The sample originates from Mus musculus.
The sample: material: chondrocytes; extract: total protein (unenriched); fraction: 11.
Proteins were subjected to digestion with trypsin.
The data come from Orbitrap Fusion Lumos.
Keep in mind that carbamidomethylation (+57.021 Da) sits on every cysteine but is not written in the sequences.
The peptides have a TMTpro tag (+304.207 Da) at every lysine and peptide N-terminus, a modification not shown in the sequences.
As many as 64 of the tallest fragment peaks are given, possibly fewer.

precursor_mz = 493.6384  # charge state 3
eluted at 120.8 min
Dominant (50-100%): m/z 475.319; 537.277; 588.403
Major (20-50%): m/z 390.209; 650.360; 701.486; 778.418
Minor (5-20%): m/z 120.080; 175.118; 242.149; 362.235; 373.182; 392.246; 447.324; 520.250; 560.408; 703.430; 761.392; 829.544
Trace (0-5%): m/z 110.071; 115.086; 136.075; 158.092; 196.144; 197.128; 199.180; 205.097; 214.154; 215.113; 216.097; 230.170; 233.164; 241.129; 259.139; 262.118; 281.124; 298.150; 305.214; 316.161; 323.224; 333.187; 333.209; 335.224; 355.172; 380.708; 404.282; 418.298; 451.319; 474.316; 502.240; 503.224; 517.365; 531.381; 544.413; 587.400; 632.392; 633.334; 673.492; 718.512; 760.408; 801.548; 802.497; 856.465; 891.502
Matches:
1) GILLQLFGGTR (prob. 99%)
Molecular formula: C62[13C]7H116N16[15N]2O17
Explained intensity: 86%
Bond coverage: 9 of 10
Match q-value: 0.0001
Protein match: DNA replication licensing factor MCM4 (Mcm4, P49717)
Organism: Mus musculus
Neutral mass: 1477.893 Da
Assignments: immonium F (120.080), y(1)-NH3 (158.092), y(1) (175.118), int(FG) (205.097), int(LQ-CO) (214.154), int(GGT) (216.097), int(LQ) (242.149), y(2)-NH3 (259.139), int(FGG) (262.118), cleaved tag (305.214), y(3)-NH3 (316.161), y(3) (333.187), b(1) (362.235), y(4)-NH3 (373.182), y(7)-H2O^2+ (380.708), y(4) (390.209), a(2) (447.324), b(2) (475.319), y(5)-NH3 (520.250), y(5) (537.277), a(3) (560.408), b(3) (588.403), y(6)-NH3 (633.334), y(6) (650.360), a(4) (673.492), b(4) (701.486), y(7)-H2O (760.408), y(7)-NH3 (761.392), y(7) (778.418), a(5) (801.548), b(5) (829.544), y(8) (891.502)